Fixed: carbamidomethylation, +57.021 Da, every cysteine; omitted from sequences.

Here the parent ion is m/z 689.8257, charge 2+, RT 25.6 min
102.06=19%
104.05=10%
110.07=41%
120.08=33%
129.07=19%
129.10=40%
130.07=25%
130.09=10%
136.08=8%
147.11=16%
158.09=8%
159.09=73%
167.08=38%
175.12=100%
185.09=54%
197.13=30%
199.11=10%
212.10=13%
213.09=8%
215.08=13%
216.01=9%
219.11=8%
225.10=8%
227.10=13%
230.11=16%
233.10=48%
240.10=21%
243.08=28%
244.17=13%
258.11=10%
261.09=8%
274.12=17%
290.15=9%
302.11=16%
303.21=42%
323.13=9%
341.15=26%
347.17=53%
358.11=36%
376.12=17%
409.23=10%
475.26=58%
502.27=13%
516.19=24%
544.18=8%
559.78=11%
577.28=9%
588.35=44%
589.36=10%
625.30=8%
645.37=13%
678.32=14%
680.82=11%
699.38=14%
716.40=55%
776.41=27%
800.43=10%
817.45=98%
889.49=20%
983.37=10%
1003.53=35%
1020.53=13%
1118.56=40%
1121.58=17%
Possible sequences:
  EMDWTQIKGDR 99%
Modified residues: none
Elemental formula: C58H91N17O20S
Precursor mass error: +1.6 ppm
Cleavages seen: 10 of 10
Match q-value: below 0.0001
Species: Echinococcus multilocularis
Fragment annotation: a1 102.06; M immonium 104.05; y1-NH3 158.09; W immonium 159.09; y1 175.12; int TQ-H2O 212.10; int TQ 230.11; a2 233.10; b2-H2O 243.08; b2 261.09; int DW-CO 274.12; y2 290.15; int DW 302.11; y3 347.17; b3-H2O 358.11; b3 376.12; y7(2+) 409.23; y4 475.26; y8(2+) 502.27; b4-H2O 544.18; y9(2+) 559.78; y5 588.35; y10(2+) 625.30; precursor-H2O(2+) 680.82; y6-NH3 699.38; y6 716.40; y7-NH3 800.43; y7 817.45; y8 1003.53; y9 1118.56
Further peaks fit a co-eluting peptide: EQTMLMNLDKR [z=2] - b2 258.11; y2 303.21; y5 645.37; y6 776.41; y7 889.49; y8 1020.53; y9 1121.58

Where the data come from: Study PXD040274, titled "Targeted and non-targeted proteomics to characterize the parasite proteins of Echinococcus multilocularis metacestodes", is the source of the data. Sample origin: Echinococcus multilocularis. Conditions of this sample: material: metacestode vesicle tissue; method: nanoLC C18, Q Exactive, data-dependent label-free. Proteins were digested with trypsin. Ions fragmented via HCD.